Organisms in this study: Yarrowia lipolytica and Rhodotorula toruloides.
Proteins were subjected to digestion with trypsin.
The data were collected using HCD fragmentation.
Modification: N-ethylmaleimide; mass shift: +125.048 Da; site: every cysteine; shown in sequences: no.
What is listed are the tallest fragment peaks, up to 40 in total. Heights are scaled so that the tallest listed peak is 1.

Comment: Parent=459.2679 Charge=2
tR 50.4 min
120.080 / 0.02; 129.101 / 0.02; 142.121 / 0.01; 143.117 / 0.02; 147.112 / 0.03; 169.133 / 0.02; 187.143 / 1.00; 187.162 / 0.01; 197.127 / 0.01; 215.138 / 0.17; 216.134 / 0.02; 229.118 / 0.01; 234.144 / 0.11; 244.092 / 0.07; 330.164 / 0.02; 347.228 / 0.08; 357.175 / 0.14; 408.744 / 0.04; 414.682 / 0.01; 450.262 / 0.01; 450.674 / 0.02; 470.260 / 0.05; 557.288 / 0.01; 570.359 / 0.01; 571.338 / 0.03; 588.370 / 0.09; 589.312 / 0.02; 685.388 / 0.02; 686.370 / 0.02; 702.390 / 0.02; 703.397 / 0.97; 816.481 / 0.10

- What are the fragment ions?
  y1 +K (147.112), y2 +S (234.144), y3 +L (347.228), y5 +QL (588.370), y6 +D (703.397), y7 +L (816.481), y7^2+ (408.744), b2 +TL (215.138), b3 +D (330.164), y1-H2O (129.101), y2-H2O (216.134), y5-H2O (570.359), y5-NH3 (571.338), y6-H2O (685.388), y6-NH3 (686.370), b2-H2O (197.127), a2 (187.143), p-H2O^2+ (450.262), int LD (229.118), int DQ (244.092), int LDQ (357.175), int LDQL (470.260)

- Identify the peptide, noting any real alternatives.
  TLDQLLSK [99%]

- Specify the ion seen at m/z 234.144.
  The peak at m/z 234.144 is assigned to y2, which represents the last 2 residues (SK), charge 1+.